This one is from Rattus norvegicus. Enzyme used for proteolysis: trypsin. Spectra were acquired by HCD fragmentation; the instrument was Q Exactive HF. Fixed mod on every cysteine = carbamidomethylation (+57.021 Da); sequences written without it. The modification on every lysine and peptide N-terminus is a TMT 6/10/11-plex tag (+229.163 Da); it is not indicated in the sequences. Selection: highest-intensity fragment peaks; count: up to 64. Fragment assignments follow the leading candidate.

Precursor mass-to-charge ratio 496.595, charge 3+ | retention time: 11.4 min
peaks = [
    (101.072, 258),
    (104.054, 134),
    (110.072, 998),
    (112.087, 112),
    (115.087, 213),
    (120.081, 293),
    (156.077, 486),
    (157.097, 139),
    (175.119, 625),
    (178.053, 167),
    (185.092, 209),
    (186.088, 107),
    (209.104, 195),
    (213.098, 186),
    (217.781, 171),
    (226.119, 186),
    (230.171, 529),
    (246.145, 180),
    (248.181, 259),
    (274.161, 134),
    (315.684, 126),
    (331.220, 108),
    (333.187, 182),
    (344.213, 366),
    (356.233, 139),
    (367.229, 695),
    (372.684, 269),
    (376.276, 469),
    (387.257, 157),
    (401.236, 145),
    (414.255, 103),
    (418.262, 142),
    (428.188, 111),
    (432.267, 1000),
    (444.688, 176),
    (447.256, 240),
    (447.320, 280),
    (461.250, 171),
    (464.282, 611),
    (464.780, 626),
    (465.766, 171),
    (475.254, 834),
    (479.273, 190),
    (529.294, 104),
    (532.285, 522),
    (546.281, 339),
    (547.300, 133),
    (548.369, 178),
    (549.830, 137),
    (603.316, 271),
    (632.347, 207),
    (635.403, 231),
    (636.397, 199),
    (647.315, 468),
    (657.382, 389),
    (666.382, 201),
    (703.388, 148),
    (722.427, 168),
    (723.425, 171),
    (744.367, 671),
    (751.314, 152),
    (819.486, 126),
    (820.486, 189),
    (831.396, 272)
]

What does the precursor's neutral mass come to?
The calculation (m/z − 1.00728) × 3 returns 1486.763 Da.

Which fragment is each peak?
175.119,y1
333.187,y3
461.250,y4
532.285,y5
647.315,y6
744.367,y7
372.684,y7^2
831.396,y8
331.220,b1
432.267,b2
657.382,b4
414.255,b2-18
101.072,Imm-Q
112.087,Imm-R-17
230.171,tag ion

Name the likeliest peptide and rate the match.
1. TTPQSPDAQASR - 99%